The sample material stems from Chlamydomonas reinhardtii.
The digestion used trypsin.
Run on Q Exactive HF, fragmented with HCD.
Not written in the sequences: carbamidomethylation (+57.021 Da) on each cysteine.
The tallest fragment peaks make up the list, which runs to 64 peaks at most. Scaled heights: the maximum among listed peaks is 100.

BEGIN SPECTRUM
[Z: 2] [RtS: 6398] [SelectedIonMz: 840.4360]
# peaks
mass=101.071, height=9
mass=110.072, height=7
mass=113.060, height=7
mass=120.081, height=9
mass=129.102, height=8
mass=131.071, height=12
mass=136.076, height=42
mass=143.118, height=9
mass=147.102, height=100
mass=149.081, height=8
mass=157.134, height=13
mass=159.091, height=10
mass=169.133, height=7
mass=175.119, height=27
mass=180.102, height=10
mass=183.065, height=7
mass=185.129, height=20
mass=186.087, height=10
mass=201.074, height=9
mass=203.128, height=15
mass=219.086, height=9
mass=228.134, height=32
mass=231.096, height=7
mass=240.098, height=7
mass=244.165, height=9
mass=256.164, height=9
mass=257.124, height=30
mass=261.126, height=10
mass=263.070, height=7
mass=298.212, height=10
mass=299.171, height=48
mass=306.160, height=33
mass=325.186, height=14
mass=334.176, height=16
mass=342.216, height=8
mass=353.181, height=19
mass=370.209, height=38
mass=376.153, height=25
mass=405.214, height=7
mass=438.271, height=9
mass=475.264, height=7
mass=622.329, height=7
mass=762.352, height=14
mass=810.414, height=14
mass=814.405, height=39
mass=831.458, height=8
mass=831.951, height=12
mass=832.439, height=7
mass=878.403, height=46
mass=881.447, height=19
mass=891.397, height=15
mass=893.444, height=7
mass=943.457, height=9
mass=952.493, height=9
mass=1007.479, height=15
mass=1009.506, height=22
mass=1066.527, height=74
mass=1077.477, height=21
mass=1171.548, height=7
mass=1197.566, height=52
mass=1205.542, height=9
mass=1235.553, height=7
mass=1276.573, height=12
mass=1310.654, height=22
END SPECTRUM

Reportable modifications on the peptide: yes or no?
No, nothing to report.

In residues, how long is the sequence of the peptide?
The peptide has 17 residues.

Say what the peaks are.
175.119 -> y1 +R | 475.264 -> y4 +ATQ | 622.329 -> y5 +F | 810.414 -> y7 +ST | 881.447 -> y8 +A | 952.493 -> y9 +A | 1009.506 -> y10 +G | 1066.527 -> y11 +G | 1197.566 -> y12 +M | 1310.654 -> y13 +L | 228.134 -> b2 +LN | 299.171 -> b3 +A | 370.209 -> b4 +A | 353.181 -> b4-17 | 342.216 -> a4 | 186.087 -> GGA internal | 256.164 -> AAL internal | 257.124 -> NAA internal | 101.071 -> Q immonium | 120.081 -> F immonium

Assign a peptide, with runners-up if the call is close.
1. LNAALMGGAASTFATQR - 0.99
Further peaks fit a co-eluting peptide: GIYAAQWEAQAADMR, 2+, precursor 840.90. Ions: 306.160 -> y2 | 334.176 -> b3 | 405.214 -> b4 | 762.352 -> y7 | 891.397 -> y8 | 1077.477 -> y9 | 1205.542 -> y10 | 1276.573 -> y11